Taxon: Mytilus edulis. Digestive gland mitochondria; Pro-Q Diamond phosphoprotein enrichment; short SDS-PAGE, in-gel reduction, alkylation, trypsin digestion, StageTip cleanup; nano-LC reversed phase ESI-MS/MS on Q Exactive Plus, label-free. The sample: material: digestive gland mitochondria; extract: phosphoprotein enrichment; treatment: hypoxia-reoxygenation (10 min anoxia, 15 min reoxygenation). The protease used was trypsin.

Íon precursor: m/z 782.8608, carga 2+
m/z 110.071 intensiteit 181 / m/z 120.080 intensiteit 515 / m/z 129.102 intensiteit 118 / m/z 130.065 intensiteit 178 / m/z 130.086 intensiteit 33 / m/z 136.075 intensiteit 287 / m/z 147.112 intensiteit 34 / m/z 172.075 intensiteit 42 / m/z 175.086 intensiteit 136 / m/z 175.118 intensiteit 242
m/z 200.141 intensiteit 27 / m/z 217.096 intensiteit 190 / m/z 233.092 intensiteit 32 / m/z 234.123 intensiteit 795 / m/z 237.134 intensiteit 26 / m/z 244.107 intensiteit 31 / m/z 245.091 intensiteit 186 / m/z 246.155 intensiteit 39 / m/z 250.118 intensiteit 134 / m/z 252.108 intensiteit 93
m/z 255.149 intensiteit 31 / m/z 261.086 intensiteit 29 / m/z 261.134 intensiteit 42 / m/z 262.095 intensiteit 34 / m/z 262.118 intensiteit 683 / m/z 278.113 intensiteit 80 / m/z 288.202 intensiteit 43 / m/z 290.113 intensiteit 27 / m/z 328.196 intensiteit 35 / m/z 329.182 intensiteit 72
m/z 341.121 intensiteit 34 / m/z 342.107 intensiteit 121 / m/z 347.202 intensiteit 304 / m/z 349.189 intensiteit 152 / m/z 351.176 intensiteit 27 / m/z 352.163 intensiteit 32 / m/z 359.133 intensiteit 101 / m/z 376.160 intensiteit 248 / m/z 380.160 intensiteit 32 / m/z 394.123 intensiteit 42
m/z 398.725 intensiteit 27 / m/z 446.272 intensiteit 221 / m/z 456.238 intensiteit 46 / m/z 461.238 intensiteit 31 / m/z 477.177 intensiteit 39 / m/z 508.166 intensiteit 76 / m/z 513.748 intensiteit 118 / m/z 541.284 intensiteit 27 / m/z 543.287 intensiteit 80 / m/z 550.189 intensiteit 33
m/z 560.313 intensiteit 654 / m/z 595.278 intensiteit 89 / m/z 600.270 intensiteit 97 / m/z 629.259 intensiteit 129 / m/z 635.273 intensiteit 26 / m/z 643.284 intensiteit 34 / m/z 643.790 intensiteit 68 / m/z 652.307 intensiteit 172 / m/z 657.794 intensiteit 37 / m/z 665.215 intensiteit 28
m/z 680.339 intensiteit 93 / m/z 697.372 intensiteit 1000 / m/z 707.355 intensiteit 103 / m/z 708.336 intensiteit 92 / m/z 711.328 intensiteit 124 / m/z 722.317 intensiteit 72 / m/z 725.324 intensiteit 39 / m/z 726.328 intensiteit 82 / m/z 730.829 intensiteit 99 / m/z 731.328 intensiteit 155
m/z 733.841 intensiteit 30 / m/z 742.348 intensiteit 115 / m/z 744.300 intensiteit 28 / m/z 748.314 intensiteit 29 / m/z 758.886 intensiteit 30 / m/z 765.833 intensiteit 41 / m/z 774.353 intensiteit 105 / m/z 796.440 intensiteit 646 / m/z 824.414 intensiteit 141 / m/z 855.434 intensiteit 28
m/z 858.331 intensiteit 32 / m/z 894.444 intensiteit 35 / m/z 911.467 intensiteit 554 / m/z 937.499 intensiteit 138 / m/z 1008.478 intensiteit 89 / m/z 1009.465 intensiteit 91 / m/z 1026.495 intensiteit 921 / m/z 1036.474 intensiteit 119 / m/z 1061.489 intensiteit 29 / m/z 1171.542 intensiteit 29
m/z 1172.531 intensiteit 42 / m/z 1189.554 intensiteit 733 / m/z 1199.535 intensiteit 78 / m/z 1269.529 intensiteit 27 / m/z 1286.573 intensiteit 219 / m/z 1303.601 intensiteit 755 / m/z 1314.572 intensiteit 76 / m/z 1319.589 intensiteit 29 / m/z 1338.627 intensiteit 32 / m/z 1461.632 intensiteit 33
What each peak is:
y1+ +R	175.118
y2+ +A	246.155
y3+ +T	347.202
y4+ +V	446.272
y5+ +N	560.313
y6+ +H	697.372
y6++	349.189
y7+ +V	796.440
y7++	398.725
y8+ +D	911.467
y8++	456.238
y9+ +D	1026.495
y9++	513.748
y10+ +Y	1189.554
y10++	595.278
y11+ +N	1303.601
y11++	652.307
b2+ +NF	262.118
b3+ +N	376.160
y5-NH3+	543.287
y6-NH3+	680.339
y8-NH3+	894.444
y9-H2O+	1008.478
y9-NH3+	1009.465
y10-H2O+	1171.542
y10-NH3+	1172.531
y11-NH3+	1286.573
y11-NH3++	643.790
b2-H2O+	244.107
b2-NH3+	245.091
b3-NH3+	359.133
a2+	234.123
precursor-NH3++	774.353
int. VH	237.134
int. NY-CO	250.118
int. HN	252.108
int. NY	278.113
int. VHN	351.176
int. DVH	352.163
int. YDD	394.123
int. NYDD	508.166
Imm-H	110.071
Imm-F	120.080
Imm-Y	136.075
Peptide call: NFNYDDVHNVTAR - 99%
Theoretical neutral mass: 1563.7066 Da
Cleavages seen: 11 of 12
Source protein: NADH dehydrogenase [ubiquinone] 1 alpha subcomplex subunit 9, mitochondrial (MEDL_16880, A0A8S3R5Y8)
Residues: 136-148
Residues the ladder does not order: N1-F2
Further peaks fit a co-eluting peptide: VYDNHILSYDQAK/2 at m/z 783.38, with y1+ 147.112, y6+ 711.328, b6+ 742.348, y7+ 824.414, b7+ 855.434, y8+ 937.499